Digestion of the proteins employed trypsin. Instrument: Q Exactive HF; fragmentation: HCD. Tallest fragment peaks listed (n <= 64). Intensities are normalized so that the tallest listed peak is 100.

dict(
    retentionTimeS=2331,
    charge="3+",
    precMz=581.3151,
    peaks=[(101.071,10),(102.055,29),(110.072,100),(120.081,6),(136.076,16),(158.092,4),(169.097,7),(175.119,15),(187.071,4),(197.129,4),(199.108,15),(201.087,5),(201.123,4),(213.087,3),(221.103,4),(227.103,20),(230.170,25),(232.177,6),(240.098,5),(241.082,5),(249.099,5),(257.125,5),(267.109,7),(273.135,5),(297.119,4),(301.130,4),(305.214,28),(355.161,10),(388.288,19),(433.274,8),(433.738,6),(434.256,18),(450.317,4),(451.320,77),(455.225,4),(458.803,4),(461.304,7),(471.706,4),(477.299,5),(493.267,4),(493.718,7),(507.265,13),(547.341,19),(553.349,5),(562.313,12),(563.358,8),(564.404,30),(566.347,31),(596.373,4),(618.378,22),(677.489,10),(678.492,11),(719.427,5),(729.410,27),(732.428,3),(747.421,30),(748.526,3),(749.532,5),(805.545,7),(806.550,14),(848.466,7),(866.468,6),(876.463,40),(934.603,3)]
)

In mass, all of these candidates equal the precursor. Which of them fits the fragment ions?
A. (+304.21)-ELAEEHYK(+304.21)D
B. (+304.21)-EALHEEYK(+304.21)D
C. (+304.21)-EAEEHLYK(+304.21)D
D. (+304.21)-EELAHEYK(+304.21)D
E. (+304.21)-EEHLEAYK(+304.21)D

(+304.21)-ELAEEHYK(+304.21)D, option A.

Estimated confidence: 99%
Annotated peaks: 102.055 Imm-E | 110.072 Imm-H | 136.076 Imm-Y | 305.214 tag ion | 433.738 y4++ | 434.256 b1+ | 507.265 b6++ | 547.341 b2+ | 566.347 y2+ | 618.378 b3+ | 719.427 a4+ | 729.410 y3+ | 747.421 b4+ | 848.466 y4-H2O+ | 866.468 y4+ | 876.463 b5+